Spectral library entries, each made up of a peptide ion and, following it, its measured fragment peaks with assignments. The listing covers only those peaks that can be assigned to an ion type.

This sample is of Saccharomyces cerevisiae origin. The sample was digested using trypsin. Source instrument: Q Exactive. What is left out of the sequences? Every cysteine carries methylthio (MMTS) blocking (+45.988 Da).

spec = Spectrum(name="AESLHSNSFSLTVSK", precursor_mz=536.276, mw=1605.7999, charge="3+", data=[(120.081,60,"immonium F"),(129.102,100,"y1-H2O+"),(130.086,30,"y1-NH3+"),(147.112,56,"y1+"),(173.091,56,"a2+"),(201.086,18,"b2+"),(234.144,34,"y2+"),(333.211,17,"y3+"),(434.259,17,"y4+"),(634.375,36,"y6+"),(826.365,14,"b8+"),(1069.549,17,"y10+")])
Reliability: near certain, 99%